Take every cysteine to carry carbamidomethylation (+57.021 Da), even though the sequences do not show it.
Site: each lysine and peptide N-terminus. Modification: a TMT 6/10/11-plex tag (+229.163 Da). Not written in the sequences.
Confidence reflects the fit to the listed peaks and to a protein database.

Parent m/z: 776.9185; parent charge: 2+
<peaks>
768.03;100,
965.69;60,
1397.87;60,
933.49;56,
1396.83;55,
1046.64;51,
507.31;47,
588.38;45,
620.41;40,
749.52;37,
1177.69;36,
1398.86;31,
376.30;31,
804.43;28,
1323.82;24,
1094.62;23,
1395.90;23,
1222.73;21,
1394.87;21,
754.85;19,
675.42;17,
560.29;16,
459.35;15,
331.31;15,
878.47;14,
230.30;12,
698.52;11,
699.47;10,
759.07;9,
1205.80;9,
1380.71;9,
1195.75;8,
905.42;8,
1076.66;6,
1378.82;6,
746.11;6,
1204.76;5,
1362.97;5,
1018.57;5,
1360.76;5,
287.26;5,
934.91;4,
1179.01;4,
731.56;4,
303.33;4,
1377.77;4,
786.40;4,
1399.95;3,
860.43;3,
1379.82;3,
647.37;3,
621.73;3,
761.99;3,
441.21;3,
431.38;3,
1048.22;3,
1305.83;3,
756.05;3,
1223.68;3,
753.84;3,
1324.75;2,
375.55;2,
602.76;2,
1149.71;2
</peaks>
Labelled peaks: 303.33 -> a(1); 331.31 -> b(1); 376.30 -> y(1); 431.38 -> a(2); 441.21 -> b(2)-H2O; 459.35 -> b(2); 507.31 -> y(2); 560.29 -> a(3); 588.38 -> b(3); 620.41 -> y(3); 647.37 -> a(4); 675.42 -> b(4); 731.56 -> y(4)-H2O; 749.52 -> y(4); 768.03 -> precursor-H2O^2; 786.40 -> b(5)-H2O; 804.43 -> b(5); 878.47 -> y(5); 905.42 -> a(6); 933.49 -> b(6); 965.69 -> y(6); 1018.57 -> a(7); 1046.64 -> b(7); 1076.66 -> y(7)-H2O; 1094.62 -> y(7); 1149.71 -> a(8); 1177.69 -> b(8); 1204.76 -> y(8)-H2O; 1222.73 -> y(8); 1223.68 -> y(8) isotope
Rank 1: TQESEEIMK
Confidence: firm
Theoretical neutral mass: 1551.8220 Da
Precursor mass error: +0.3 ppm
Intensity explained: 65%
Source protein: Importin alpha re-exporter (PAPYR_7911, A0ABQ8UGG4)
Residues: 571-579
Taxon: Paratrimastix pyriformis
Observed mass: 1551.822 Da
Order taken from the database: none

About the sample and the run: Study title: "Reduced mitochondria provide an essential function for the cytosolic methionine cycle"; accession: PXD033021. The biological source of the sample is Paratrimastix pyriformis. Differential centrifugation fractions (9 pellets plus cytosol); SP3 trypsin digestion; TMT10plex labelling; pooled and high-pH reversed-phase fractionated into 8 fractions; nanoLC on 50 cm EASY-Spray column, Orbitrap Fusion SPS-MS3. Sample details: material: cells; tmt channels: differential centrifugation subcellular fractions (LOPIT). Digested with trypsin. Run on Orbitrap Fusion, fragmented with CID. The fragment scans are low resolution (about ±0.5 m/z).